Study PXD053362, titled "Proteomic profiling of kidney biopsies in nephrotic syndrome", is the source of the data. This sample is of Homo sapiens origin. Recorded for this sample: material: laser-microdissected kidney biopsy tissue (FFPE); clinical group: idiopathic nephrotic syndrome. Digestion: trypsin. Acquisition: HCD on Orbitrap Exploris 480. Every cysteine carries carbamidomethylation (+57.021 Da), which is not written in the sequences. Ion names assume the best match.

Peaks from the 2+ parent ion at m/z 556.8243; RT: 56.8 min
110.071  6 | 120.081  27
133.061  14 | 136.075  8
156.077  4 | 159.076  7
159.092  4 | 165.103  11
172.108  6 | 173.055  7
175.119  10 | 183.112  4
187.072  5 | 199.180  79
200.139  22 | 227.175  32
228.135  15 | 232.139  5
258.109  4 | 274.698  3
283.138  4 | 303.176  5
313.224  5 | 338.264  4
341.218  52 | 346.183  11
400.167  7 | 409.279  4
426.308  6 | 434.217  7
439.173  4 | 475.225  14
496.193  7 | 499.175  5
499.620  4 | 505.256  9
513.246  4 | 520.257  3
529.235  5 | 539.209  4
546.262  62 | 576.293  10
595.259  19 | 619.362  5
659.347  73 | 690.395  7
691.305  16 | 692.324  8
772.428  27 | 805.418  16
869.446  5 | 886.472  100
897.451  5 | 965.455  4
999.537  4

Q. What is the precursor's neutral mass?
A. 1111.634 Da, calculated as (m/z − 1.00728) × 2.

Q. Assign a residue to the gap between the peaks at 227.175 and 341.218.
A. The distance between the peaks is 114.043, which fits the residue mass of asparagine (N), 114.043.

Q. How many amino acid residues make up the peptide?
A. The peptide has 10 residues.

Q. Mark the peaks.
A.
- y1+, 175.119
- y2+, 232.139
- y3+, 346.183
- y4+, 475.225
- y5+, 546.262
- y6+, 659.347
- y7+, 772.428
- y8+, 886.472
- b2+, 227.175
- b3+, 341.218
- y5-NH3+, 529.235
- y8-NH3+, 869.446
- a2+, 199.180
- a3+, 313.224
- int IN-CO, 200.139
- int IN, 228.135

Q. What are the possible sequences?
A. LINLLAENGR - high

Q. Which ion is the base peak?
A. The annotation at m/z 886.472 is y8+, which stands for the last 8 residues (NLLAENGR), charge 1+.

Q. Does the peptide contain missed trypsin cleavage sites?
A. No.

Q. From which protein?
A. ATP synthase peripheral stalk subunit OSCP, mitochondrial (ATP5PO, P48047), residues 108 to 117.

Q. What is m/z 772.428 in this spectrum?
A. The peak at m/z 772.428 comes from y7+, that is, the last 7 residues (LLAENGR), charge 1+.